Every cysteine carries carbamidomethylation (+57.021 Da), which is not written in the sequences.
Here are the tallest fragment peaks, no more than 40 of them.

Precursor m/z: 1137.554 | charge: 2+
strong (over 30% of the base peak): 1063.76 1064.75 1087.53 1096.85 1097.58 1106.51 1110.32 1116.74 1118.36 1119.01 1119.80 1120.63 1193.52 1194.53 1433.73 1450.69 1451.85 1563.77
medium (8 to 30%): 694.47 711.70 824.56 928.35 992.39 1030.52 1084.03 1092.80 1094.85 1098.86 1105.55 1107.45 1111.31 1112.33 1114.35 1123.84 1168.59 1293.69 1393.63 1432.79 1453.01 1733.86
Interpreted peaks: 694.47 -> b(7)-NH3 | 711.70 -> b(7) | 824.56 -> b(8) | 1030.52 -> y(19)++ | 1063.76 -> b(11)-H2O | 1064.75 -> b(11)-NH3 | 1106.51 -> y(9) | 1107.45 -> y(9) iso1 | 1193.52 -> y(10) | 1194.53 -> y(10) iso1 | 1393.63 -> y(12) | 1450.69 -> y(13) | 1451.85 -> y(13) iso1 | 1563.77 -> y(14) | 1733.86 -> y(16)
First choice: ITNVIGLLGTVSDSM[Oxidation]SDNFM[Oxidation]K
Confidence: probable
Theoretical neutral mass: 2273.0919 Da; Share of listed intensity explained: 44%; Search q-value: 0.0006; Protein: VWFD domain-containing protein (A0A516EZ61); Residues: 761-781; Measured neutral mass: 2273.093 Da

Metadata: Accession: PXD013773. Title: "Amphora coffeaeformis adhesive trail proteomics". Sample from Amphora coffeiformis. Sample details: material: adhesive trail material. The protease here was trypsin. Fragmentation by CID. Expect fragment mass errors of up to 0.5 m/z.